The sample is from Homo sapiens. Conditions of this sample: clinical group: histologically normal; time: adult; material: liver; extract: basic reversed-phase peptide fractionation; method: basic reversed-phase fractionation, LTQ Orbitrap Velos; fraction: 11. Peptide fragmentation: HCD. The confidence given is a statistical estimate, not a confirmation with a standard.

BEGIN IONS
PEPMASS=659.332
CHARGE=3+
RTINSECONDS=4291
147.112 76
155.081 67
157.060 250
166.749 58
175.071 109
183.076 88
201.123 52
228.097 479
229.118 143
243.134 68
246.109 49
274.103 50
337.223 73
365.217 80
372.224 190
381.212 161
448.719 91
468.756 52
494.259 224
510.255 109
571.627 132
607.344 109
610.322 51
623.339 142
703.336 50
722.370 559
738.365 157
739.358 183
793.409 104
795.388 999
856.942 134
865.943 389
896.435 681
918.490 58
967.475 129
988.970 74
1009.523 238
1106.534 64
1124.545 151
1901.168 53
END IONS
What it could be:
  SSAPGPLELDLTGDLESFK - high, 99%
Modified residues: none | Monoisotopic mass: 1974.9786 Da | Intensity explained: 78% | Backbone bonds with an ion: 13 of 18 | Source protein: Rho GDP-dissociation inhibitor 1 (ARHGDIA, P52565) | Taxon: Homo sapiens
Annotated peaks:
m/z 147.112: y1
m/z 381.212: y3
m/z 510.255: y4
m/z 623.339: y5
m/z 738.365: y6
m/z 795.388: y7
m/z 896.435: y8
m/z 448.719: y8(2+)
m/z 1009.523: y9
m/z 1124.545: y10
m/z 865.943: y16(2+)
m/z 175.071: b2
m/z 246.109: b3
m/z 610.322: b7
m/z 739.358: b8
m/z 967.475: b10
m/z 1106.534: y10-H2O
m/z 856.942: y16-H2O(2+)
m/z 157.060: b2-H2O
m/z 228.097: b3-H2O
m/z 155.081: int(PG)
m/z 201.123: int(LD-CO)
m/z 229.118: int(LD)
m/z 243.134: int(LE)
m/z 274.103: int(TGD)
m/z 365.217: int(PGPL)
m/z 494.259: int(PGPLE)
m/z 607.344: int(PGPLEL)